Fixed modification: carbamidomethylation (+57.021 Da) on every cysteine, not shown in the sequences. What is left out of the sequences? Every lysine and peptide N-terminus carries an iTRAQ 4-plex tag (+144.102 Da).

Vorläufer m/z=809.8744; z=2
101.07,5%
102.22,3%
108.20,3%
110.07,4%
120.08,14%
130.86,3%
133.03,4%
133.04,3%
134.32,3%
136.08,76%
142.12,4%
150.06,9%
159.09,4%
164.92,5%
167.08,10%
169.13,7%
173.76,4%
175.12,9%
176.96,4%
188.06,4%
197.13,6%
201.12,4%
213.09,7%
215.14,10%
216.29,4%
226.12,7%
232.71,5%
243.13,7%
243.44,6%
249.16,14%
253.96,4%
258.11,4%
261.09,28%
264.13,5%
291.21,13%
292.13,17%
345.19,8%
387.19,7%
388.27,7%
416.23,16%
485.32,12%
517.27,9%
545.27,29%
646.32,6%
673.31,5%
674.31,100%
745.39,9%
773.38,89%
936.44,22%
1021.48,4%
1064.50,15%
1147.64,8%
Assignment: AEAEEVYQYLEM, 0.99
Modified residues: only the fixed ones | Formula: C69[13C]3H107N14[15N]O25S | Precursor error: -0.7 ppm | Residues whose order the peaks leave open: A1-E2, Y9-E11
Marked peaks: imm(Q) 101.07; imm(Y) 136.08; y1+ 150.06; int LE-CO 215.14; int LE 243.13; y2-H2O+ 261.09; int YQ-CO 264.13; int YQ 292.13; b2+ 345.19; b3+ 416.23; a4+ 517.27; b4+ 545.27; a5+ 646.32; b5+ 674.31; a6+ 745.39; b6+ 773.38; b7+ 936.44; b8+ 1064.50

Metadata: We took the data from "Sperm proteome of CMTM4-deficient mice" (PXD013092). Source species: Mus musculus. enzyme=trypsin. The measurements were made on Q Exactive.